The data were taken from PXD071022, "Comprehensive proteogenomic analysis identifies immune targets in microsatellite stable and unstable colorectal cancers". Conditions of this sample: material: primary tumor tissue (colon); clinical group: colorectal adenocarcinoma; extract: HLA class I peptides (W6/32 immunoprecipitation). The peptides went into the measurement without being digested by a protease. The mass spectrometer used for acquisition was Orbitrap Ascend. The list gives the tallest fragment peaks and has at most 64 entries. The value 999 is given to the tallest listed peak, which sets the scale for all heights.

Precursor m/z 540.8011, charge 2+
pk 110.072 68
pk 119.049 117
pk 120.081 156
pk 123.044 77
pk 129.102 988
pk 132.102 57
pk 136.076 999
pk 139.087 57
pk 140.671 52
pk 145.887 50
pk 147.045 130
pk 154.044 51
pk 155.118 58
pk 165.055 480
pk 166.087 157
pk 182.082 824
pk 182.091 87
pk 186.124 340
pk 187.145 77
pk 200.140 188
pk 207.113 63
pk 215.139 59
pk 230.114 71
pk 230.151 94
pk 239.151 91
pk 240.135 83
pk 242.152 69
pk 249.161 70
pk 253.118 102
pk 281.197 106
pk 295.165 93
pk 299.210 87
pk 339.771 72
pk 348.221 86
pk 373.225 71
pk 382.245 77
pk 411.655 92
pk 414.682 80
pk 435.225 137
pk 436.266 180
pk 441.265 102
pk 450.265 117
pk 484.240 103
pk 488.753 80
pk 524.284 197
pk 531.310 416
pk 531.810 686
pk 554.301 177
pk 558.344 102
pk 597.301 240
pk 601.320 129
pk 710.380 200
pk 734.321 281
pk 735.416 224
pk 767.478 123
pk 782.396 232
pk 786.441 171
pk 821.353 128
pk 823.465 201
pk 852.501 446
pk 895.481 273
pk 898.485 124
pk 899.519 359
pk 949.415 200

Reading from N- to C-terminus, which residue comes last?
Tyrosine, i.e. Y.

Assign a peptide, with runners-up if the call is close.
GKLTKEELY [0.95]

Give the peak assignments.
136.076 imm(Y)
182.082 y1
186.124 b2
281.197 b3-H2O
295.165 y2
299.210 b3
382.245 b4-H2O
441.265 b8-H2O²⁺
450.265 b8²⁺
782.396 y6
786.441 b7
895.481 y7
899.519 b8